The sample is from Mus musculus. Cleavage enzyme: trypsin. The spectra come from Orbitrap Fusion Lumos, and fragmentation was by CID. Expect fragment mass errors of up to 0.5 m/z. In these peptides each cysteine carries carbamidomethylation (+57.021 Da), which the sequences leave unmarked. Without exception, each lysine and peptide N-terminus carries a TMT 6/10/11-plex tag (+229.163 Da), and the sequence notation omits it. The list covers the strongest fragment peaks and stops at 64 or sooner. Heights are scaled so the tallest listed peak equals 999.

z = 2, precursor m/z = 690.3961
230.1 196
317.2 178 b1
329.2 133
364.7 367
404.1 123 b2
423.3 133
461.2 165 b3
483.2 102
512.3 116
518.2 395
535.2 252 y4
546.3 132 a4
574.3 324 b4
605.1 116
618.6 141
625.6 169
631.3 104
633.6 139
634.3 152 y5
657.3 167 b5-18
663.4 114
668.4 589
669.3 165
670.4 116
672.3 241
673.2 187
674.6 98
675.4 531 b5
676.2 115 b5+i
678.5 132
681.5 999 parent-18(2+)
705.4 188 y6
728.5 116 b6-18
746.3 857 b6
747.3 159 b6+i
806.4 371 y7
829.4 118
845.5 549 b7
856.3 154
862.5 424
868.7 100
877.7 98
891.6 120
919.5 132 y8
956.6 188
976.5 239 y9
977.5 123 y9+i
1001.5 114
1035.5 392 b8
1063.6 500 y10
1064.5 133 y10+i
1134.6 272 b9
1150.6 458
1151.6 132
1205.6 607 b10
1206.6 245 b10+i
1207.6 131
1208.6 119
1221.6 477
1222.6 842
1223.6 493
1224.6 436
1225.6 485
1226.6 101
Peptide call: SSGLTAVW(+3.99)VAR, 90%
Molecular formula: C58[13C]4H103N16[15N]O18; Mass error: +0.4 ppm; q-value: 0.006; From protein: Coatomer subunit alpha (Copa, Q8CIE6); Location: 413-423; Residues the ladder does not order: none